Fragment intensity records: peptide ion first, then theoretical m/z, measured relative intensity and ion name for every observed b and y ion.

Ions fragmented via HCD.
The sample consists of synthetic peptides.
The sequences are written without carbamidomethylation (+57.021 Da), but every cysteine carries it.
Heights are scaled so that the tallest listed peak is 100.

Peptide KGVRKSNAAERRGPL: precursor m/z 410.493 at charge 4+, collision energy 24
504.290;100 = y14^3+
299.693;9 = y5^2+
485.283;4 = y13^3+
521.294;2 = b10^2+
535.789;2 = y10^2+
400.227;1 = y11^3+
599.836;1 = y11^2+
229.155;1 = y2
492.273;1 = y9^2+
452.260;1 = y12^3+
399.733;1 = y7^2+
435.251;1 = y8^2+
328.714;1 = b6^2+

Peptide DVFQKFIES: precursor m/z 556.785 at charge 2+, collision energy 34
215.103;100 = b2
106.050;87 = y1
765.393;65 = b6
623.340;54 = y5
898.467;42 = y7
878.477;27 = b7
235.092;26 = y2
751.398;25 = y6
362.171;20 = b3
449.737;20 = y7^2+
490.230;19 = b4
618.325;19 = b5
1007.520;6 = b8
348.177;6 = y3
495.245;4 = y4

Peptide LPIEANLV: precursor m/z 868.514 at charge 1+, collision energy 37
211.144;100 = b2
453.271;36 = b4
638.351;16 = b6
324.228;15 = b3
524.308;13 = b5
231.170;3 = y2
751.435;2 = b7
755.430;1 = y7
345.213;1 = y3
118.086;1 = y1

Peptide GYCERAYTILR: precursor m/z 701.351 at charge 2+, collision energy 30
175.119;100 = y1
1227.583;70 = b10
446.772;58 = y7^2+
1114.499;50 = b9
736.435;44 = y6
1001.415;30 = b8
665.398;23 = y5
502.335;19 = y4
666.266;13 = b5
511.293;11 = y8^2+
401.287;11 = y3
288.203;10 = y2
900.367;10 = b7
381.123;10 = b3
591.308;6 = y9^2+
221.092;6 = b2
501.211;5 = b8^2+
557.753;5 = b9^2+

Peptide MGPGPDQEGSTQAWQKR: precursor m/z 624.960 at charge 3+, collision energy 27
765.868;100 = y13^2+
871.416;87 = y16^2+
794.379;69 = y14^2+
842.906;66 = y15^2+
659.829;21 = y11^2+
343.143;17 = b4
189.069;14 = b2
688.389;14 = y5
617.352;13 = y4
531.278;11 = y9^2+
286.122;9 = b3
595.799;7 = y10^2+
717.342;6 = y12^2+
816.448;5 = y6
431.272;5 = y3
175.119;4 = y1
459.251;4 = y7^2+
309.180;3 = y4^2+
1061.549;3 = y9
303.214;3 = y2
344.698;3 = y5^2+
917.495;2 = y7
555.223;2 = b6
1318.650;2 = y11
408.727;2 = y6^2+
869.346;2 = b9
812.324;1 = b8
502.767;1 = y8^2+
683.282;1 = b7

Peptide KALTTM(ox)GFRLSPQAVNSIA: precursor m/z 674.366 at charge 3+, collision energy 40
724.390;100 = b13^2+
759.909;89 = b14^2+
611.834;86 = b11^2+
203.139;27 = y2
313.223;23 = b3
200.139;22 = b2
660.361;16 = b12^2+
809.443;16 = b15^2+
414.271;13 = b4
1222.661;13 = b11
568.318;12 = b10^2+
866.464;10 = b16^2+
511.776;9 = b9^2+
515.319;5 = b5

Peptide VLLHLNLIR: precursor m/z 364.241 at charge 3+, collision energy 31
383.240;100 = y6^2+
628.414;98 = y5
515.330;51 = y4
765.473;28 = y6
175.119;22 = y1
439.782;10 = y7^2+
401.287;8 = y3
288.203;7 = y2
213.160;4 = b2
496.324;3 = y8^2+
878.557;2 = y7
463.303;1 = b4
690.430;1 = b6

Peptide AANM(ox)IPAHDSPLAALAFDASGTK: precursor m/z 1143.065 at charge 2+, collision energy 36
404.160;100 = b4
257.124;78 = b3
463.251;43 = y5
725.346;38 = y7
305.182;35 = y3
392.214;35 = y4
796.384;32 = y8
1261.679;32 = y13
147.113;31 = y1
578.278;28 = y6
884.947;22 = y18^2+
248.160;22 = y2
980.505;21 = y10
909.468;20 = y9
1348.711;19 = y14
1051.542;16 = y11
653.316;13 = b13^2+
1768.886;12 = y18
800.902;10 = y16^2+
937.420;9 = b9